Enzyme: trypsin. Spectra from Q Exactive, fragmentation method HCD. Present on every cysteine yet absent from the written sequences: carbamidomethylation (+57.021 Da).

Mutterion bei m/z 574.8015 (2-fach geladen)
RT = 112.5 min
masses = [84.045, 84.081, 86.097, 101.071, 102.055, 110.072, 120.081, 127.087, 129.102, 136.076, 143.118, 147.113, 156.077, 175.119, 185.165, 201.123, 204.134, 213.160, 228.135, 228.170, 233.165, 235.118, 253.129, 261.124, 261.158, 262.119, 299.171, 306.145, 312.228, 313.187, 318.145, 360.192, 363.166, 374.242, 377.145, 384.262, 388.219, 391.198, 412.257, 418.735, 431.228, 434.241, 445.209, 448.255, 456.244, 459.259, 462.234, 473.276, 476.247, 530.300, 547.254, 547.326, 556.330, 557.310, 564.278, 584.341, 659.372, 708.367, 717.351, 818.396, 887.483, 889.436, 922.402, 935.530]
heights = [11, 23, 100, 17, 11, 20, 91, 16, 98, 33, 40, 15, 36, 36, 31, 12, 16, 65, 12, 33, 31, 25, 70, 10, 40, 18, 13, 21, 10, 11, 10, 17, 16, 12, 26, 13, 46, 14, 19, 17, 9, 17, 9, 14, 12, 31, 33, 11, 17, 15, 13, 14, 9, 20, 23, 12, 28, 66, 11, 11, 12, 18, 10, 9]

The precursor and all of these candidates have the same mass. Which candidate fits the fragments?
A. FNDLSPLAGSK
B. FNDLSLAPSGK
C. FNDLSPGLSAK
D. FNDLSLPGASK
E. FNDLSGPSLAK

The answer is FNDLSLAPSGK, option B.

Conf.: 0.99
Peak assignments:
immonium K-NH3: 84.081
immonium L/I: 86.097
immonium F: 120.081
y1-H2O: 129.102
y1: 147.113
y2: 204.134
b2: 262.119
b3: 377.145
y4: 388.219
y5: 459.259
y7: 659.372
y9: 887.483